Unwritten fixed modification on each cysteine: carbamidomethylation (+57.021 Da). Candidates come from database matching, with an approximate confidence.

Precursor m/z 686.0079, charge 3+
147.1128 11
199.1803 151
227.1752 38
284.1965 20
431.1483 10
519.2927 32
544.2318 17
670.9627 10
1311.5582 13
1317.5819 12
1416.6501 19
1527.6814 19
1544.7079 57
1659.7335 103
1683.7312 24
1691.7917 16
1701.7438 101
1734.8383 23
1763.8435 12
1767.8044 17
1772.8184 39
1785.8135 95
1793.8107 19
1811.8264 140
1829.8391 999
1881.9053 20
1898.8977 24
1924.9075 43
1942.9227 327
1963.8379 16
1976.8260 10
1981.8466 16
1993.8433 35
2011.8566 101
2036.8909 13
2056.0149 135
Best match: IIGLDQVAGMSETALPGAFK, carrying a calcium ion in place of two protons (+37.947 Da) at an undetermined site [very likely]
Observed mass: 2055.002 Da
Ions assigned:
  147.1128 y1
  519.2927 y5
  1317.5819 y13
  1416.6501 y14
  1544.7079 y15
  1659.7335 y16
  1772.8184 y17
  1829.8391 y18
  1942.9227 y19
  227.1752 b2
  284.1965 b3
  1691.7917 b17
  1527.6814 y15-NH3
  1811.8264 y18-H2O
  1924.9075 y19-H2O
  199.1803 a2
  2056.0149 prec

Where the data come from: The material is from Homo sapiens. Sample details: strain: Jurkat T cells with Raji B cells; material: cell lysate; extract: Strep-Tactin affinity purification of PD-1 complexes. Cleaved with trypsin. The instrument in this experiment was Orbitrap Fusion Lumos. The software merged each recognised isotope cluster into one peak at charge 1.